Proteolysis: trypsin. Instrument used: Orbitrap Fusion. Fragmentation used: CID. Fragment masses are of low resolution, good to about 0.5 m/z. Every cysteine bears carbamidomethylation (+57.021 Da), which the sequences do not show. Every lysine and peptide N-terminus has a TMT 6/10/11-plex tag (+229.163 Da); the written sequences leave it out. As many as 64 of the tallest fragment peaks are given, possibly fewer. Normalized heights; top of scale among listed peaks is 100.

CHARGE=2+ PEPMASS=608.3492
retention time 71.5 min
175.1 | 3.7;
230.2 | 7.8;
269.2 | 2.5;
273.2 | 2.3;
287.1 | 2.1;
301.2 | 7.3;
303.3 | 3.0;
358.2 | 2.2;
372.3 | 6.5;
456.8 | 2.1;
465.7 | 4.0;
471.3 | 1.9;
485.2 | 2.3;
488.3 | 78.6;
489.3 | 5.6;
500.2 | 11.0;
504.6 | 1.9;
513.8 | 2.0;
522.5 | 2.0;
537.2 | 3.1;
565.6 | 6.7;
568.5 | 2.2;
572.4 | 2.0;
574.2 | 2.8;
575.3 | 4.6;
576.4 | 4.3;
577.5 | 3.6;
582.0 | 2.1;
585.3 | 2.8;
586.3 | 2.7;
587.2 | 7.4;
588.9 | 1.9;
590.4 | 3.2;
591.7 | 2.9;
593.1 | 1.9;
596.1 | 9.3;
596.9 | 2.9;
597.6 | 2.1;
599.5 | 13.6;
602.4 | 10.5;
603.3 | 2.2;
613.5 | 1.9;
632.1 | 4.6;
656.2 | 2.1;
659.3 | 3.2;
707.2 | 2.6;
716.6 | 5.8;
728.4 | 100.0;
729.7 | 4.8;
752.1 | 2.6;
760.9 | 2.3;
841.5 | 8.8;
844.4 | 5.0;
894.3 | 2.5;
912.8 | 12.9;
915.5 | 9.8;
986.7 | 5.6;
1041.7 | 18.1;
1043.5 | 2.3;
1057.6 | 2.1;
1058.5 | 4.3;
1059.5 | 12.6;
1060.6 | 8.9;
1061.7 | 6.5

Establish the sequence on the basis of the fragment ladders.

For the precursor at m/z 608.3492 in charge state 2+, the neutral mass is 1214.684 Da.

The y series is read from the C-terminus and starts from water plus a proton (19.018):
y1 175.1: +156.1 = R
y ion 488.3: +313.2 = residues not identified by this step
y ion 844.4: +356.1 = residues not identified by this step
y ion 915.5: +71.1 = A
What is left from the last y ion to MH+: 300.2 = A with the terminal +229.16

b ions read from the N-terminal end; the starting point is a proton (1.007):
b1 301.2: +300.2 = A with the terminal +229.16
b2 372.3: +71.1 = A
b3 500.2: +127.9 = Q
b4 613.5: +113.3 = L/I
b5 728.4: +114.9 = D
b6 841.5: +113.1 = L/I
b7 912.8: +71.3 = A
b8 1041.7: +128.9 = E
Going from the last b ion to the whole peptide (MH+ minus water): 156.0 = R

The spectrum matches AAQLDLAER, whose calculated mass is 1214.682 Da. The ladders do not distinguish L from I.

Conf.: 99%
Labelled peaks: y1 = 175.1, a1 = 273.2, y2-NH3 = 287.1, b1 = 301.2, y3-NH3 = 358.2, b2 = 372.3, y4 = 488.3, y4 isotope = 489.3, b3 = 500.2, prec-H2O++ = 599.5, b4 = 613.5, b5 = 728.4, b6 = 841.5, y7 = 844.4, b7 = 912.8, y8 = 915.5, b8 = 1041.7